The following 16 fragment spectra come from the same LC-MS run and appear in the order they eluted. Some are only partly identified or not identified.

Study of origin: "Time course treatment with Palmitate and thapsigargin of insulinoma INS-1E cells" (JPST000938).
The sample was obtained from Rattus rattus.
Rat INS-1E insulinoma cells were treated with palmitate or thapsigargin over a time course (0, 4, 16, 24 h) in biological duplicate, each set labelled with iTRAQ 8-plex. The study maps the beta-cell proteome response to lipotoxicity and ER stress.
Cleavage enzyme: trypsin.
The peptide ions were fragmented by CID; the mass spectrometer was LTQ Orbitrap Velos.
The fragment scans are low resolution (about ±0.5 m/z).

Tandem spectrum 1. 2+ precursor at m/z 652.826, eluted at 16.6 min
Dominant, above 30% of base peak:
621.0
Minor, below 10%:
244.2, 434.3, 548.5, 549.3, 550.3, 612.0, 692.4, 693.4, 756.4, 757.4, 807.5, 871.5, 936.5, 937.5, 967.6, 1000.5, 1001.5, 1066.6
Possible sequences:
1. [+304.2054]-EDM[+15.9949]TYAVR (confidence 90%)
Backbone bonds with an ion: 2 of 7
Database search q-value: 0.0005
Explained peaks:
- 434.3: b1
- 549.3: b2
- 550.3: b2 M+1
- 756.4: y6
- 757.4: y6 M+1

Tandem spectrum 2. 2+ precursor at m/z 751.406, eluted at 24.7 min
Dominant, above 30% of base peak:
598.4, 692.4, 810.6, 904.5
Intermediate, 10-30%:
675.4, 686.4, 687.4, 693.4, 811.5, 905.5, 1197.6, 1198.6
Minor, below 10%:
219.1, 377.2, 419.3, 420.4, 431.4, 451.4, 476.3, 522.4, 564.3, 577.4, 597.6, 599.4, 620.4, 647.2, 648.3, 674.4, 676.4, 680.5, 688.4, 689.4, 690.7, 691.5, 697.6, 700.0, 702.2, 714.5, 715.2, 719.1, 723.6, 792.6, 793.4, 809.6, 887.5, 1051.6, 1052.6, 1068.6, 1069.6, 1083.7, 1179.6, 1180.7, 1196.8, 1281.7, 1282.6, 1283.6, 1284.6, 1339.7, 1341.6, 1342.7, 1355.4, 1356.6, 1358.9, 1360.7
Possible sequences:
1. [+304.2054]-NGTDPDFK[+304.2054] (confidence 99%)
Backbone bonds with an ion: 6 of 7
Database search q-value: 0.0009
Explained peaks:
- 419.3: b1
- 451.4: y1
- 476.3: b2
- 577.4: b3
- 598.4: y2
- 599.4: y2 M+1
- 674.4: b4-18
- 675.4: b4-17
- 676.4: b4-17 M+1
- 692.4: b4
- 693.4: b4 M+1
- 792.6: y4-18
- 810.6: y4
- 811.5: y4 M+1
- 887.5: b6-17
- 904.5: b6
- 905.5: b6 M+1
- 1051.6: b7
- 1052.6: b7 M+1
- 1083.7: y7

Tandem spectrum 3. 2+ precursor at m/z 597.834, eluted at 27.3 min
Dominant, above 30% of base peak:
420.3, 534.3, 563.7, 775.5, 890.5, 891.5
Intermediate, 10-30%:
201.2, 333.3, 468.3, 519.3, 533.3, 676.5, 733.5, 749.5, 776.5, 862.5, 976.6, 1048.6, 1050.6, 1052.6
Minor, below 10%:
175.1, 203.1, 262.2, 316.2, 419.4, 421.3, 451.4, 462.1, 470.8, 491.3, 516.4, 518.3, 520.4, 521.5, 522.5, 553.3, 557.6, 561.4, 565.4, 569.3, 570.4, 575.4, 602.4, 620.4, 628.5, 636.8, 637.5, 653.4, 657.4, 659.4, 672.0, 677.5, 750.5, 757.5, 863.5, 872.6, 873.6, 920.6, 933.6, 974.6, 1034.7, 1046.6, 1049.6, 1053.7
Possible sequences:
1. [+304.2054]-DVTLEASR (confidence 99%)
Backbone bonds with an ion: 7 of 7
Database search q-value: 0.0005
Explained peaks:
- 175.1: y1
- 262.2: y2
- 316.2: y3-17
- 333.3: y3
- 420.3: b1
- 421.3: b1 M+1
- 491.3: a2
- 519.3: b2
- 520.4: b2 M+1
- 575.4: y5
- 602.4: b3-18
- 620.4: b3
- 659.4: y6-17
- 676.5: y6
- 677.5: y6 M+1
- 733.5: b4
- 757.5: y7-18
- 775.5: y7
- 776.5: y7 M+1
- 862.5: b5
- 863.5: b5 M+1
- 933.6: b6

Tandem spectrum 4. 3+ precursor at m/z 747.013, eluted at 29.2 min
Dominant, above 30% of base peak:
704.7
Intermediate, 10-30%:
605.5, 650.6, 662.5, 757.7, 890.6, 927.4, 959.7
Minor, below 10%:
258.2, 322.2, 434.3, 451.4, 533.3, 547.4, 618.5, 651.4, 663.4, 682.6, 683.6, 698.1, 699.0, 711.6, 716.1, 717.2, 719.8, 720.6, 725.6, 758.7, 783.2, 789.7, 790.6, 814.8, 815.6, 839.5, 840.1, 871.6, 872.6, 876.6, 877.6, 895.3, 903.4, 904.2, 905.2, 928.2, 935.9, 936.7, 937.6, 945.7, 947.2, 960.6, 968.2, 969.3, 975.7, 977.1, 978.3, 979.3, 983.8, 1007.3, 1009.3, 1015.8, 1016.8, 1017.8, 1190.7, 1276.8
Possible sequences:
1. [+304.2054]-EIDVDRSGTM[+15.9949]NSYEM[+15.9949]R (confidence 90%)
Backbone bonds with an ion: 7 of 15
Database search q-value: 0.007
Explained peaks:
- 322.2: y2
- 434.3: b1
- 451.4: y3
- 547.4: b2
- 662.5: b3
- 663.4: b3 M+1
- 682.6: y11(2+)
- 704.7: b10-17(2+)
- 789.7: y13(2+)
- 815.6: y6
- 876.6: b5
- 877.6: b5 M+1
- 903.4: y15(2+)
- 959.7: b14(2+)

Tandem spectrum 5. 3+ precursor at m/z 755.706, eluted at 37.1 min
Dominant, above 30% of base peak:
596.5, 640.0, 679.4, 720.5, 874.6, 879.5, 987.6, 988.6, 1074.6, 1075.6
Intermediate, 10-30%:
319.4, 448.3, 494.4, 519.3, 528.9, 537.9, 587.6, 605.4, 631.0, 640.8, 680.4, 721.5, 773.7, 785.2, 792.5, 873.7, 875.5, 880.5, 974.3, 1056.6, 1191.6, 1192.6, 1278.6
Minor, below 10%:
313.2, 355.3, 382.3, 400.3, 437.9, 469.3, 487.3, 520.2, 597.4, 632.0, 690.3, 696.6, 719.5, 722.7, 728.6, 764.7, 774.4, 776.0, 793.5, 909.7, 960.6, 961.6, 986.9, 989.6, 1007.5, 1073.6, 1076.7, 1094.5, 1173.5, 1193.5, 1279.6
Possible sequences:
1. [+304.2054]-TAQDPGISPSQSLC[+57.0215]AEGSR (confidence 99%)
Backbone bonds with an ion: 13 of 18
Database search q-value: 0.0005
Explained peaks:
- 319.4: y3
- 448.3: y4
- 494.4: b7(2+)
- 519.3: y5
- 520.2: y5 M+1
- 537.9: b8(2+)
- 587.6: y11-18(2+) or b3-18
- 596.5: y11(2+)
- 605.4: b3
- 631.0: y12-18(2+)
- 640.0: y12(2+)
- 679.4: y6
- 680.4: y6 M+1
- 696.6: y13(2+)
- 720.5: b4
- 721.5: b4 M+1
- 728.6: b12-18(2+)
- 773.7: y15(2+)
- 785.2: b13-18(2+)
- 792.5: y7
- 793.5: y7 M+1
- 874.6: b6
- 875.5: b6 M+1
- 879.5: y8
- 880.5: y8 M+1
- 909.7: b15(2+)
- 974.3: b16(2+)
- 987.6: b7
- 988.6: b7 M+1
- 1007.5: y9
- 1056.6: b8-18
- 1074.6: b8
- 1075.6: b8 M+1
- 1094.5: y10
- 1191.6: y11
- 1192.6: y11 M+1
- 1278.6: y12
- 1279.6: y12 M+1

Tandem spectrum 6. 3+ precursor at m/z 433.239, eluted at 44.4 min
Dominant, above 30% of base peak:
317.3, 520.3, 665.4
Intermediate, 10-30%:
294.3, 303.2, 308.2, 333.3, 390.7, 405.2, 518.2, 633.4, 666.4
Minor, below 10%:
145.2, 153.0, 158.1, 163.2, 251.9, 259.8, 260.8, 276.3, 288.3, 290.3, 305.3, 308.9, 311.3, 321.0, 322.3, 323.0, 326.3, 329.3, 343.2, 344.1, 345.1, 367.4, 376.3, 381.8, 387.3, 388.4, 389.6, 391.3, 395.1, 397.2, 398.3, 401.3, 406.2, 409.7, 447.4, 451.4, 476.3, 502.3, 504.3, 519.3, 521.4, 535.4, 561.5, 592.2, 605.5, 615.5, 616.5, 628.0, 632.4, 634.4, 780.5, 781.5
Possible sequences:
1. [+304.2054]-NTLFLDDR (confidence 99%)
Backbone bonds with an ion: 5 of 7
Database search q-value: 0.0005
Explained peaks:
- 259.8: y4(2+)
- 290.3: y2
- 317.3: b3(2+)
- 333.3: y5(2+)
- 390.7: b4(2+)
- 405.2: y3
- 406.2: y3 M+1
- 447.4: b5(2+)
- 502.3: b2-18
- 518.2: y4
- 519.3: y4 M+1
- 520.3: b2
- 521.4: b2 M+1
- 615.5: b3-18
- 633.4: b3
- 634.4: b3 M+1
- 665.4: y5
- 666.4: y5 M+1
- 780.5: b4
- 781.5: b4 M+1

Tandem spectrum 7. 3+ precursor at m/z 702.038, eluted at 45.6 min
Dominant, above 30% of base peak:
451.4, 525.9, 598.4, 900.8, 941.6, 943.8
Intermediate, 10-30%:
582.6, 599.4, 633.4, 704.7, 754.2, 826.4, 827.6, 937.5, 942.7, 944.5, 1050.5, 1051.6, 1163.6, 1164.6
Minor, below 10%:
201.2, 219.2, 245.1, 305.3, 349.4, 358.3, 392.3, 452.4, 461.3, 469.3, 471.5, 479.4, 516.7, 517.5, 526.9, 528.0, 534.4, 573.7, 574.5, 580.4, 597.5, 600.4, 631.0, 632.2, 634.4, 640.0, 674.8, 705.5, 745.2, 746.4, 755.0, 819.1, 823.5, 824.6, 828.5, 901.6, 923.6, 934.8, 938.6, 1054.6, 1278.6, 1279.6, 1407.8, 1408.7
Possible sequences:
1. [+304.2054]-SSSQENLLDEVM[+15.9949]K[+304.2054] (confidence 99%)
Backbone bonds with an ion: 10 of 12
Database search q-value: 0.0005
Explained peaks:
- 349.4: y3(2+)
- 392.3: b1
- 451.4: y1
- 452.4: y1 M+1
- 461.3: b2-18
- 469.3: b6(2+)
- 479.4: b2
- 525.9: b7(2+)
- 580.4: y2-18
- 582.6: b8(2+)
- 598.4: y2
- 599.4: y2 M+1
- 631.0: b9-18(2+)
- 640.0: b9(2+)
- 704.7: b10(2+)
- 754.2: b11(2+)
- 823.5: b5
- 824.6: b5 M+1
- 826.4: y4
- 923.6: y5-18
- 937.5: b6
- 938.6: b6 M+1
- 941.6: y5
- 942.7: y5 M+1
- 1050.5: b7
- 1051.6: b7 M+1
- 1054.6: y6
- 1163.6: b8
- 1164.6: b8 M+1
- 1278.6: b9
- 1279.6: b9 M+1
- 1407.8: b10
- 1408.7: b10 M+1

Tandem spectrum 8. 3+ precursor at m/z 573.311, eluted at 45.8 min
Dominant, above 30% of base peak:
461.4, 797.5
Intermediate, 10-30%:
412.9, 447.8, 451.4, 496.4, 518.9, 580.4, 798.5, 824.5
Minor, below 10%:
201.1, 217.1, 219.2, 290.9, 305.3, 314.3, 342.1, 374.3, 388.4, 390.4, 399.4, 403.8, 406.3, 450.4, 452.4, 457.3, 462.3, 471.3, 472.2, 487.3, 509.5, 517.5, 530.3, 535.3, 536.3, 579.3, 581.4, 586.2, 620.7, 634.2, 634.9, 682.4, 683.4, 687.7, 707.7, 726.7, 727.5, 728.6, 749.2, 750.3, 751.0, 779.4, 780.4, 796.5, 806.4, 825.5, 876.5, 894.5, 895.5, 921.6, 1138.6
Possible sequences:
1. [+304.2054]-TFEDPPFEK[+304.2054] (confidence 99%)
Backbone bonds with an ion: 7 of 8
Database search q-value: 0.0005
Explained peaks:
- 406.3: b1
- 412.9: y4(2+)
- 447.8: b5(2+)
- 451.4: y1
- 452.4: y1 M+1
- 461.4: y5(2+)
- 496.4: b6(2+)
- 518.9: y6(2+)
- 536.3: b2-17
- 580.4: y2
- 581.4: y2 M+1
- 682.4: b3
- 683.4: b3 M+1
- 727.5: y3
- 728.6: y3 M+1
- 779.4: b4-18
- 780.4: b4-18 M+1
- 797.5: b4
- 798.5: b4 M+1
- 824.5: y4
- 825.5: y4 M+1
- 894.5: b5
- 895.5: b5 M+1

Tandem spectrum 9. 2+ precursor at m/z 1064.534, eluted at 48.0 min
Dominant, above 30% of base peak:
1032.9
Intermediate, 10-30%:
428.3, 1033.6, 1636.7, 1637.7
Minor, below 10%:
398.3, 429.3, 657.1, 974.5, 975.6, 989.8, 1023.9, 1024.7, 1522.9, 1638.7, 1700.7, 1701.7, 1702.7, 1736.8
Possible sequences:
1. [+42.0106]-AAAAAAGPEM[+15.9949]VRGQVFDVGPR (confidence 60%)
Explained peaks:
- 398.3: b5
- 428.3: y4
- 429.3: y4 M+1
- 974.5: y9
- 975.6: y9 M+1
- 1700.7: b17
- 1701.7: b17 M+1

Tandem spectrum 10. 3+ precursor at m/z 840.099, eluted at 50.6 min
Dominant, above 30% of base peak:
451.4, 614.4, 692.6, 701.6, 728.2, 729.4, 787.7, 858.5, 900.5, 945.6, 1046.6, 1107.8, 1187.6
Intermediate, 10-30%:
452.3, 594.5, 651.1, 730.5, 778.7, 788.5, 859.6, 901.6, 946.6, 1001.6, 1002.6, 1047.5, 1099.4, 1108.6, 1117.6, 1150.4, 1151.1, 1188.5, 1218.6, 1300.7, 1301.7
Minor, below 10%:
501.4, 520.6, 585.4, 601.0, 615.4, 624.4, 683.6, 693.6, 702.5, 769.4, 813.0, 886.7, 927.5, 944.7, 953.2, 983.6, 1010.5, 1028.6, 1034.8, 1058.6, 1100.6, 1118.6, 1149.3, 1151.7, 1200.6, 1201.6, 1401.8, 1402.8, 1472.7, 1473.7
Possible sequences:
1. [+304.2054]-M[+15.9949]ATYLTGELTATSEDYK[+304.2054] (confidence 99%)
Backbone bonds with an ion: 12 of 16
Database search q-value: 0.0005
Explained peaks:
- 451.4: y1
- 501.4: b6(2+)
- 585.4: b8-18(2+)
- 594.5: b8(2+)
- 601.0: y8-18(2+)
- 614.4: y2
- 615.4: y2 M+1
- 624.4: b3
- 651.1: b9(2+)
- 692.6: b10-18(2+)
- 701.6: b10(2+)
- 728.2: b11-18(2+)
- 769.4: b4-18
- 778.7: b12-18(2+)
- 787.7: b12(2+)
- 858.5: y4
- 859.6: y4 M+1
- 886.7: b14-18(2+)
- 900.5: b5
- 901.6: b5 M+1
- 927.5: y5-18
- 945.6: y5
- 946.6: y5 M+1
- 953.2: b15(2+)
- 983.6: b6-18
- 1001.6: b6
- 1002.6: b6 M+1
- 1028.6: y6-18
- 1034.8: b16(2+)
- 1046.6: y6
- 1047.5: y6 M+1
- 1058.6: b7
- 1117.6: y7
- 1118.6: y7 M+1
- 1187.6: b8
- 1188.5: b8 M+1
- 1218.6: y8
- 1300.7: b9
- 1301.7: b9 M+1
- 1401.8: b10
- 1402.8: b10 M+1
- 1472.7: b11
- 1473.7: b11 M+1

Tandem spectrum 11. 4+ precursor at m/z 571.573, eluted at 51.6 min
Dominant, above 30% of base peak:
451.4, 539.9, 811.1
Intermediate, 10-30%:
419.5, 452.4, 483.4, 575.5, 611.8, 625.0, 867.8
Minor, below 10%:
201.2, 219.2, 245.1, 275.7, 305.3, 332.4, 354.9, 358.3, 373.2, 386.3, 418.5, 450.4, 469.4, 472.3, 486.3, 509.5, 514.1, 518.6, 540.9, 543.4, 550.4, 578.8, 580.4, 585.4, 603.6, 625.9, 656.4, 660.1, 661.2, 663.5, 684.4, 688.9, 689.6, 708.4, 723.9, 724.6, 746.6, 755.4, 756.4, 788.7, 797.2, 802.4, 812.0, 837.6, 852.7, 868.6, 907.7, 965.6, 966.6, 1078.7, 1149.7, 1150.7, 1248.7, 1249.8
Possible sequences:
1. [+304.2054]-FQQEQLAVQDELVK[+304.2054] (confidence 99%)
Backbone bonds with an ion: 12 of 13
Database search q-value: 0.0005
Explained peaks:
- 332.4: y3(2+)
- 419.5: b4(2+)
- 451.4: y1
- 483.4: b5(2+)
- 539.9: b6(2+)
- 550.4: y2
- 575.5: b7(2+)
- 580.4: b2
- 603.6: y8(2+)
- 625.0: b8(2+)
- 660.1: y9(2+)
- 663.5: y3
- 688.9: b9(2+)
- 708.4: b3
- 723.9: y10(2+)
- 746.6: b10(2+)
- 788.7: y11(2+)
- 811.1: b11(2+)
- 837.6: b4
- 852.7: y12(2+)
- 867.8: b12(2+)
- 965.6: b5
- 966.6: b5 M+1
- 1078.7: b6
- 1149.7: b7
- 1150.7: b7 M+1
- 1248.7: b8
- 1249.8: b8 M+1

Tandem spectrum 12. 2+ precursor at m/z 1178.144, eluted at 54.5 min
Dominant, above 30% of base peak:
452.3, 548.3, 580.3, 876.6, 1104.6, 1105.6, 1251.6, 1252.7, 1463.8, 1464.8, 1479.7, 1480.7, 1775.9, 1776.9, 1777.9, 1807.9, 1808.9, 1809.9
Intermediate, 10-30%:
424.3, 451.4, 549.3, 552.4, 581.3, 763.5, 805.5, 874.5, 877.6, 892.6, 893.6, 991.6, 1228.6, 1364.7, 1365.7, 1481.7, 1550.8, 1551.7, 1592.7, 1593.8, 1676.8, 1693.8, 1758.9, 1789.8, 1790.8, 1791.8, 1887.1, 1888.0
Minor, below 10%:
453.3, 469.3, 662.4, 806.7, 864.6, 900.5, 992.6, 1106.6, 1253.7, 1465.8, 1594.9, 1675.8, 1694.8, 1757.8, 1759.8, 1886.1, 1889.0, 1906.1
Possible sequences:
1. [+304.2054]-FQPQSPDFLDITNPK[+304.2054] (confidence 99%)
Backbone bonds with an ion: 11 of 14
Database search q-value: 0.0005
Explained peaks:
- 424.3: a1
- 451.4: y1
- 452.3: b1
- 453.3: b1 M+1
- 548.3: y2
- 549.3: y2 M+1
- 552.4: a2
- 580.3: b2
- 581.3: b2 M+1
- 662.4: y3
- 763.5: y4
- 805.5: b4
- 806.7: b4 M+1
- 864.6: a5
- 874.5: b5-18
- 876.6: y5
- 877.6: y5 M+1
- 892.6: b5
- 893.6: b5 M+1
- 991.6: y6
- 992.6: y6 M+1
- 1104.6: y7
- 1105.6: y7 M+1
- 1251.6: y8 or b8
- 1364.7: b9
- 1365.7: b9 M+1
- 1463.8: y10
- 1464.8: y10 M+1
- 1479.7: b10
- 1480.7: b10 M+1
- 1550.8: y11
- 1592.7: b11
- 1593.8: b11 M+1
- 1675.8: b12-18
- 1676.8: b12-17
- 1693.8: b12
- 1694.8: b12 M+1
- 1757.8: y13-18
- 1758.9: y13-17
- 1759.8: y13-17 M+1
- 1775.9: y13
- 1776.9: y13 M+1
- 1789.8: b13-18
- 1790.8: b13-17
- 1791.8: b13-17 M+1
- 1807.9: b13
- 1808.9: b13 M+1
- 1886.1: y14-18

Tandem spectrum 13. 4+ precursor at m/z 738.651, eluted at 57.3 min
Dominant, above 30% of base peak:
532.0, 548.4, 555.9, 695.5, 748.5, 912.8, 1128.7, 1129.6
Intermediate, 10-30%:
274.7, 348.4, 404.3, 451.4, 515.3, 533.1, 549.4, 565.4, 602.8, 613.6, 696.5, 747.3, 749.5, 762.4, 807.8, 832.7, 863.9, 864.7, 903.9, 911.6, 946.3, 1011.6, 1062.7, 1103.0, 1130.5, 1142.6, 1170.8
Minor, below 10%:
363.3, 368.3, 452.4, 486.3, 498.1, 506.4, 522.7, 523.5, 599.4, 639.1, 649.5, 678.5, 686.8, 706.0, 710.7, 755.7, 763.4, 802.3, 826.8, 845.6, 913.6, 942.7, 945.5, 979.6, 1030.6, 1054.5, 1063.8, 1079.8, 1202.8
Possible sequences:
1. [+304.2054]-VQTDPPSVPIC[+57.0215]DLYPNGVFPK[+304.2054] (confidence 99%)
Backbone bonds with an ion: 10 of 20
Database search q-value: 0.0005
Explained peaks:
- 274.7: y2(2+)
- 348.4: y3(2+)
- 404.3: b1
- 451.4: y1
- 452.4: y1 M+1
- 515.3: b2-17 or b7(2+)
- 532.0: y7(2+)
- 548.4: y2
- 549.4: y2 M+1
- 613.6: y8(2+) or b9(2+)
- 678.5: y3-17
- 695.5: y3
- 696.5: y3 M+1
- 748.5: b4
- 749.5: b4 M+1
- 807.8: y11(2+) or b12(2+)
- 845.6: b5
- 863.9: y12(2+) or b13(2+)
- 912.8: y13(2+)
- 942.7: b6
- 945.5: b14(2+)
- 1011.6: b7-18
- 1054.5: y16(2+)
- 1062.7: y7
- 1063.8: y7 M+1
- 1079.8: b17(2+)
- 1103.0: y17(2+)
- 1128.7: b8
- 1129.6: b8 M+1
- 1202.8: b19(2+)

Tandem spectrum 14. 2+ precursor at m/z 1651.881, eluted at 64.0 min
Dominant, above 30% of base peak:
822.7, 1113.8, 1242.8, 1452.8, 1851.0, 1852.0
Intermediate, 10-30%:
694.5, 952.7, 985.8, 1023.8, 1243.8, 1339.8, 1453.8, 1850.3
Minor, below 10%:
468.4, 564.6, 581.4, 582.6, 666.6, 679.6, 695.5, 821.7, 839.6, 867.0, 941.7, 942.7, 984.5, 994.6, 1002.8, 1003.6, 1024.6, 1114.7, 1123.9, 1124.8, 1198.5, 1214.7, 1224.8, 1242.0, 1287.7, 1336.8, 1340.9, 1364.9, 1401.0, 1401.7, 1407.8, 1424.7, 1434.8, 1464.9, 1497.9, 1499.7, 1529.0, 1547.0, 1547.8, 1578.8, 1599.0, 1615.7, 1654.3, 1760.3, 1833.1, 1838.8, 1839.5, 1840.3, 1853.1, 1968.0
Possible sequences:
1. [+304.2054]-YLLQYQEPIPC[+57.0215]EQLVTALC[+57.0215]DIK[+304.2054] (confidence 99%)
Backbone bonds with an ion: 17 of 21
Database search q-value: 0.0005
Explained peaks:
- 468.4: b1
- 564.6: y2
- 581.4: b2
- 666.6: a3
- 679.6: y3
- 694.5: b3
- 695.5: b3 M+1
- 822.7: b4
- 839.6: y4
- 952.7: y5
- 985.8: b5
- 1023.8: y6
- 1024.6: y6 M+1
- 1113.8: b6
- 1114.7: b6 M+1
- 1124.8: y7
- 1214.7: a7
- 1224.8: b7-18
- 1242.8: b7
- 1243.8: b7 M+1
- 1336.8: y9
- 1339.8: b8
- 1340.9: b8 M+1
- 1434.8: b9-18
- 1452.8: b9
- 1453.8: b9 M+1
- 1464.9: y10
- 1833.1: y13-18
- 1851.0: y13
- 1852.0: y13 M+1

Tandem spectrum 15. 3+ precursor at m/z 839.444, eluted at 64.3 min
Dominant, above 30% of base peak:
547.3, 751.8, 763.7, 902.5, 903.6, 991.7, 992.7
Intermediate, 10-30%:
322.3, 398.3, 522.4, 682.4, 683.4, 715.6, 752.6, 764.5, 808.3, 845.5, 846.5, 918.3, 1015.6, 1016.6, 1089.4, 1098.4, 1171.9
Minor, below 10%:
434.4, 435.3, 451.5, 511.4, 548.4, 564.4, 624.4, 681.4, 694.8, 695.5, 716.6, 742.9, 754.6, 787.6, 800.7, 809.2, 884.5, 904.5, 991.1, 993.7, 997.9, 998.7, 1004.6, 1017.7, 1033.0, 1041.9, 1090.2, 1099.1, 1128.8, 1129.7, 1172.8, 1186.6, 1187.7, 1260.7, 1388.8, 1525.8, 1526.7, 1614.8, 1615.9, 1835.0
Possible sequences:
1. [+304.2054]-EIPALYPGDQLLGYC[+57.0215]SLFR (confidence 99%)
Backbone bonds with an ion: 13 of 18
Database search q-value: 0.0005
Explained peaks:
- 322.3: y2
- 434.4: b1
- 522.4: y4
- 547.3: b2
- 548.4: b2 M+1
- 682.4: y5
- 683.4: y5 M+1
- 715.6: b4
- 716.6: b4 M+1
- 751.8: b11(2+)
- 754.6: y13-18(2+)
- 763.7: y13(2+)
- 808.3: b12(2+)
- 845.5: y6
- 846.5: y6 M+1
- 884.5: y7-18
- 902.5: y7
- 903.6: y7 M+1
- 918.3: b14(2+)
- 991.7: b6
- 992.7: b6 M+1
- 1015.6: y8
- 1016.6: y8 M+1
- 1089.4: b17-18(2+)
- 1098.4: b17(2+)
- 1171.9: b18(2+)
- 1260.7: b9
- 1388.8: b10
- 1525.8: y13
- 1835.0: b14

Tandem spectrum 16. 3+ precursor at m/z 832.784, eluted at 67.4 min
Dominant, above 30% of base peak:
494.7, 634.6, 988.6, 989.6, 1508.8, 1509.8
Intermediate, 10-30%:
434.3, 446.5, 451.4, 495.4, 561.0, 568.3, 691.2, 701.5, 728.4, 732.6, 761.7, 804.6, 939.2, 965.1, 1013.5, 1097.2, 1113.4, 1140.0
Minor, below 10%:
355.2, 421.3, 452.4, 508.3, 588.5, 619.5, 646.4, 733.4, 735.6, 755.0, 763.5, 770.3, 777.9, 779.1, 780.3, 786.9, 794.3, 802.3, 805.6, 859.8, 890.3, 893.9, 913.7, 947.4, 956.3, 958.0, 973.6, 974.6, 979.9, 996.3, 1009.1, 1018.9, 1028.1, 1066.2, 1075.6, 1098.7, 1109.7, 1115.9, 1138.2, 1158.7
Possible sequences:
1. [+304.2054]-EPSLLEFFLQPPPEPGAAPR (confidence 90%)
Backbone bonds with an ion: 10 of 19
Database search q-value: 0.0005
Explained peaks:
- 434.3: b1
- 446.5: y9(2+)
- 494.7: y10(2+)
- 561.0: b7(2+)
- 568.3: y6
- 634.6: b8(2+)
- 755.0: b10(2+)
- 794.3: y8
- 956.3: b14-18(2+)
- 965.1: b14(2+)
- 973.6: b6
- 974.6: y18-18(2+)
- 988.6: y10
- 989.6: y10 M+1
- 1013.5: b15(2+)
- 1098.7: y11-18
- 1113.4: b18(2+)
- 1508.8: b10